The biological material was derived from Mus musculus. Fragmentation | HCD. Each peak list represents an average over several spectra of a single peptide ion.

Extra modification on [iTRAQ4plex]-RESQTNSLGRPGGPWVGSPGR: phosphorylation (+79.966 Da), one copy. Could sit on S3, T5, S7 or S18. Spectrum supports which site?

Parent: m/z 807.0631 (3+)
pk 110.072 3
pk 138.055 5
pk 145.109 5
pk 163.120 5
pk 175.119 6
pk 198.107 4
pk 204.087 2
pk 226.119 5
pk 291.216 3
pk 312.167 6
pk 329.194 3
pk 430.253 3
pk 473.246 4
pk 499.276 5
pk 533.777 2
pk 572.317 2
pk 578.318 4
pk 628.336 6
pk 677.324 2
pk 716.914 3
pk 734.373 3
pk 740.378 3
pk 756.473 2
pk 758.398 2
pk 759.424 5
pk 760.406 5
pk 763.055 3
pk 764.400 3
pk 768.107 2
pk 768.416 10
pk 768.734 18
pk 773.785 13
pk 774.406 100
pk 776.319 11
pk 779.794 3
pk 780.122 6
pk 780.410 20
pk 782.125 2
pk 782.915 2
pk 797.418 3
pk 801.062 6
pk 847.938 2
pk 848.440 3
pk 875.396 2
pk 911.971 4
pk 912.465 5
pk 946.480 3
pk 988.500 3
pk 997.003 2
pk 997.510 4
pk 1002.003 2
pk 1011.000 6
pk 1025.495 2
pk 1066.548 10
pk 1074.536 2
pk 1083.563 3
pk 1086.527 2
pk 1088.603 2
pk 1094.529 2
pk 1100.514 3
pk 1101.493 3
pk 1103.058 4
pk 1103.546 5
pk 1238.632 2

Site: S3. Peptide: [iTRAQ4plex]-RES[Phospho]QTNSLGRPGGPWVGSPGR. Supporting ion data: y17++ at 847.938 and y18++ at 911.971. Fit: S3, not T5. Judged by y16++ at 797.418, y17++ at 847.938 and y18++ at 911.971, the fit is to S3 and not to S7. The site that agrees with y18++ at 911.971, y9 at 912.465 and y11 at 1066.548 is S3 and not S18.

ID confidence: 90%
Labelled peaks: 145.109 whole tag; 175.119 y1; 312.167 y3-NH3; 329.194 y3; 430.253 b2; 473.246 y5; 499.276 b3-H3PO4; 533.777 y11++; 572.317 y6; 628.336 b10-H3PO4++; 677.324 b10++; 758.398 y7; 774.406 precursor-H3PO4+++; 797.418 y16++; 801.062 precursor-H2O+++; 847.938 y17++; 848.440 y17++ isotope; 911.971 y18++; 912.465 y9; 946.480 y19-H3PO4++; 997.003 b18-H3PO4++; 997.510 b18-H3PO4++ isotope; 1011.000 y20-H3PO4++; 1066.548 y11; 1094.529 b19++